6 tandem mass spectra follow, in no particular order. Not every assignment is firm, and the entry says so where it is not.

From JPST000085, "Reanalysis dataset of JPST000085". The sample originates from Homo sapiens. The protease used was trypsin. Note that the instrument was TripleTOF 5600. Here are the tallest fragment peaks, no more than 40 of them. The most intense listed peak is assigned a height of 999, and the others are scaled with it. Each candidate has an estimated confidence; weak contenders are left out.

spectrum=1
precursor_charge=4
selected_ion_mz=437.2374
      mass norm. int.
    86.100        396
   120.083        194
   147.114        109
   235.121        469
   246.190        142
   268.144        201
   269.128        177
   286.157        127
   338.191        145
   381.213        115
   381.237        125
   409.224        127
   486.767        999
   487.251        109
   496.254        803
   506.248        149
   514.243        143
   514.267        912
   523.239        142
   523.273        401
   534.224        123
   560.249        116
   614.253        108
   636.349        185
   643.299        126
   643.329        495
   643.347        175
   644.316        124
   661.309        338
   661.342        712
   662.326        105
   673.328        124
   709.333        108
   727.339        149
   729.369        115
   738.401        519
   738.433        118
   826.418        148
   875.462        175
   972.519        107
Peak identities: y8²⁺ 486.767; b4 514.267; b4-H2O 496.254; b5 661.342; y6 738.401; b5-H2O 643.329; int. PH 235.121; imm. L/I 86.100; b2-H2O 268.144; imm. F 120.083; b2-NH3 269.128; y7 875.462; b2 286.157; b5-NH3 644.316; y1 147.114; y8 972.519
Top hit: ERIDFLPHYDTLVK - 90%
Modifications: none
Chemical formula: C81H124N20O23
Matched intensity: 64%
Bonds covered: 7 of 13

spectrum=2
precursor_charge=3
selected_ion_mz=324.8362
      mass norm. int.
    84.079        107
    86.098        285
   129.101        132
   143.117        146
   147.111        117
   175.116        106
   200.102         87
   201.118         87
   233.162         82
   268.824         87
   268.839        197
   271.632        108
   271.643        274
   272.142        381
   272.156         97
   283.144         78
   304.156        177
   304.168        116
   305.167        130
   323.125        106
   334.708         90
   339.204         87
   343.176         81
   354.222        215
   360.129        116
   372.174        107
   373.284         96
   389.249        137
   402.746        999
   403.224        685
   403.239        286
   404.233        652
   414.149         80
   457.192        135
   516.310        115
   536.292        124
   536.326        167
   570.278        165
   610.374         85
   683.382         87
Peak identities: y3 403.224; imm. L/I 86.098; y2 304.156; b5 570.278; b4 457.192; b3 360.129; y4 516.310; y1 175.116; b2 200.102
Top hit: AQC[Carbamidomethyl]PIVER - 98%
Modifications: carbamidomethylation on C3
Chemical formula: C40H69N13O13S
Matched intensity: 25%
Bonds covered: 6 of 7

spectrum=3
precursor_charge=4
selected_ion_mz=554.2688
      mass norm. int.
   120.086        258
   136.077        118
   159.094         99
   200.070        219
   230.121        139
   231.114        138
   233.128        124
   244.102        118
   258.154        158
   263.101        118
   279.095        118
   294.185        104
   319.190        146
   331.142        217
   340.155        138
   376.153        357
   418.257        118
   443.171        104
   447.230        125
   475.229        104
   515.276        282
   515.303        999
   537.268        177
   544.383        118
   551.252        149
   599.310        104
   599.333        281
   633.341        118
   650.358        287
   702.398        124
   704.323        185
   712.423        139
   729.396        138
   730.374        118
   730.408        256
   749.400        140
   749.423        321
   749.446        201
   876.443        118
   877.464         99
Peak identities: y5 515.303; int. PYD 376.153; b6 704.323; y5²⁺ 258.154; y7 729.396; imm. Y 136.077; y8 876.443
Top hit: TQPYDVYDQVEFDVPVGSR - 60%; another sequence or form - 40%

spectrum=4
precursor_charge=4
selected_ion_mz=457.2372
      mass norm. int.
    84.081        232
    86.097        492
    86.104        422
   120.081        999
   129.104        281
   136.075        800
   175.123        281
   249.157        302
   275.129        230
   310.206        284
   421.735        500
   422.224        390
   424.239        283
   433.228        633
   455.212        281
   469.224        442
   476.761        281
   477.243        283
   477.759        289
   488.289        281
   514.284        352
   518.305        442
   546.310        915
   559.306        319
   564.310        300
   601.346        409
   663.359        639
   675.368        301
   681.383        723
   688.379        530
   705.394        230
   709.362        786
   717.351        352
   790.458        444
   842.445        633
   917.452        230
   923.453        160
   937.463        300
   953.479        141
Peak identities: imm. F 120.081; b4 546.310; imm. Y 136.075; b5 709.362; b3 433.228; y8 842.445; y6 688.379; y8²⁺ 421.735; imm. L/I 86.097; y5 601.346; y10²⁺ 559.306; y9-NH3²⁺ 477.243; y1 175.123; y9-H2O²⁺ 476.761; imm. K-NH3 84.081; y9-NH3 953.479
Top hit: RFELYFQGPSSNKPR - 90%
Modifications: none
Chemical formula: C83H124N24O23
Matched intensity: 51%
Bonds covered: 7 of 14

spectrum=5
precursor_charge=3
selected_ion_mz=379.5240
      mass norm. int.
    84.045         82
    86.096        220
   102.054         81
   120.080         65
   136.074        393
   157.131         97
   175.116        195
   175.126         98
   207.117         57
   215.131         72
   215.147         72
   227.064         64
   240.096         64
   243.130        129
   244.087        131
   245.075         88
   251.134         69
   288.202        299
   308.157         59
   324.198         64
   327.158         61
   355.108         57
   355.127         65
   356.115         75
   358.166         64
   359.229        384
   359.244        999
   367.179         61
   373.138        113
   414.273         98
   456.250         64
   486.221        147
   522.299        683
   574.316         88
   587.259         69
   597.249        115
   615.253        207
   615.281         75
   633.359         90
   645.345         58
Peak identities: y3 359.244; y4 522.299; imm. Y 136.074; y2 288.202; imm. L/I 86.096; b5 615.253; y1 175.116; b4 486.221; b2 243.130; b5-H2O 597.249; int. DE 245.075; imm. E 102.054; a5 587.259; int. DE-H2O 227.064
Top hit: LEQDEYALR - 99%
Modifications: none
Chemical formula: C49H77N13O18
Matched intensity: 62%
Bonds covered: 6 of 8

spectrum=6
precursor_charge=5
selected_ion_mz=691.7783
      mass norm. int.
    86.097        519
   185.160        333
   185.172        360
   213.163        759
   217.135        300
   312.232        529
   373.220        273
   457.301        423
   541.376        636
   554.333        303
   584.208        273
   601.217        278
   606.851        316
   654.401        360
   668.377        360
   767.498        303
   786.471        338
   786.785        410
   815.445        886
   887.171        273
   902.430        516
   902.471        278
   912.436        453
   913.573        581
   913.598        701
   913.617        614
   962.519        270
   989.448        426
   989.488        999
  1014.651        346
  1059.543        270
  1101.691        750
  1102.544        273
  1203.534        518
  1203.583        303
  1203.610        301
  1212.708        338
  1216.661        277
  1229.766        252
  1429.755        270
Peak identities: b2 213.163; y10 1101.691; y8 913.598; y5 541.376; b3 312.232; imm. L/I 86.097; b9 912.436; y8²⁺ 457.301; int. PFKPLA 654.401; b7 668.377; y9 1014.651; y11-NH3 1212.708; y11-NH3²⁺ 606.851; b6 554.333
Top hit: IVVAGNNEDVSFSRPADLDLIQSTPFKPLALK - 90%
Modifications: none
Chemical formula: C156H252N40O48
Matched intensity: 40%
Bonds covered: 9 of 31